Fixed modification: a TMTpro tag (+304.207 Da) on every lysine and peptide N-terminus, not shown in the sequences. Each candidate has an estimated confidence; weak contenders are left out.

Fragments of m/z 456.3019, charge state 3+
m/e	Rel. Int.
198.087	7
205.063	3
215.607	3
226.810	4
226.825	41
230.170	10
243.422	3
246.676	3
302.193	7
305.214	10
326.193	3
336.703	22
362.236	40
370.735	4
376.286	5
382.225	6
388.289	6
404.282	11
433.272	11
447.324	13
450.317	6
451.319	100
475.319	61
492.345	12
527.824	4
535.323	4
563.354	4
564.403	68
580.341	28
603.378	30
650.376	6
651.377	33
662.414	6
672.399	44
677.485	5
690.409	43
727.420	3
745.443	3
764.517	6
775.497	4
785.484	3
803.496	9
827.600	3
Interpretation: GIQSLLK
Confidence in the match: 0.98
Runners-up: none close
Mods: only the fixed ones | Bond coverage: 6 of 6 | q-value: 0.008 | Neutral mass: 1365.884 Da
Peak annotations: whole tag at 305.21; b1 at 362.24; a2 at 447.32; y1 at 451.32; b2 at 475.32; y2 at 564.40; b3 at 603.38; a4 at 662.41; b4-H2O at 672.40; y3 at 677.49; b4 at 690.41; y4 at 764.52; a5 at 775.50; b5-H2O at 785.48; b5 at 803.50

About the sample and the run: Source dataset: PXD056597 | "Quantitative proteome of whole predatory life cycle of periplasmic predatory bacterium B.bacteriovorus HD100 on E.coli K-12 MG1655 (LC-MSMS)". In terms of species, the sample is from Bdellovibrio bacteriovorus HD100. Recorded for this sample: strain: HD100 and K-12 MG1655; material: cell pellet; genotype: wild type; medium: Ca/HEPES buffer. Digestion enzyme: trypsin. The spectra were recorded on Orbitrap Fusion Lumos.